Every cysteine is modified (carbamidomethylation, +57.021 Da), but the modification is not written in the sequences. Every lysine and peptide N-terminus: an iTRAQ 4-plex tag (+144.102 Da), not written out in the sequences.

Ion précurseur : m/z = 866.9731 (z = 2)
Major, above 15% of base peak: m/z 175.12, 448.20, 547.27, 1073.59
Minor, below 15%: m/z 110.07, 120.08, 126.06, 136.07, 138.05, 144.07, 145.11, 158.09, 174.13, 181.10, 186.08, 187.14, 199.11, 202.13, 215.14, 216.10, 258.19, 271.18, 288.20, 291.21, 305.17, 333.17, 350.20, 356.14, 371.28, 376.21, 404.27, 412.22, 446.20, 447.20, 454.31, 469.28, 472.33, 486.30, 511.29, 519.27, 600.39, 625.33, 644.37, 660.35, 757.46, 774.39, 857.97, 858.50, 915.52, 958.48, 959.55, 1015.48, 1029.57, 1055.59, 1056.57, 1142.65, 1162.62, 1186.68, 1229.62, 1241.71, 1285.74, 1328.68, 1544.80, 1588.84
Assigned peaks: 175.12 is y1 | 288.20 is y2 | 486.30 is y4 | 644.37 is y6 | 757.46 is y7 | 858.50 is y8 | 959.55 is y9 | 1073.59 is y10 | 1186.68 is y11 | 1285.74 is y12 | 202.13 is b1 | 333.17 is b2 | 448.20 is b3 | 547.27 is b4 | 660.35 is b5 | 774.39 is b6 | 158.09 is y1-NH3 | 271.18 is y2-NH3 | 469.28 is y4-NH3 | 1055.59 is y10-H2O | 1056.57 is y10-NH3 | 958.48 is b8-H2O | 1229.62 is b11-H2O | 174.13 is a1 | 305.17 is a2 | 519.27 is a4 | 857.97 is p-H2O^2 | 181.10 is int(TP-H2O) | 187.14 is int(TL-CO) | 199.11 is int(TP) | 215.14 is int(TL) | 216.10 is int(NT) | 145.11 is tag ion
Plausible peptides:
1. GMDVINTTLGTPTIR	almost certain, 99%
Modified residues: only the fixed ones; Monoisotopic mass: 1731.9311 Da; Error: +0.3 ppm; Share of listed intensity explained: 74%; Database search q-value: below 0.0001; Protein's organism: Mus musculus; Precursor neutral mass: 1731.932 Da

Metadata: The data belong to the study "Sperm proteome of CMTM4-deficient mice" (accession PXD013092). The sample is from Mus musculus. Experimental condition: material: sperm; itraq mix: Cmtm4 knockout and wild type. Digestion was done with trypsin. The instrument in this experiment was Q Exactive.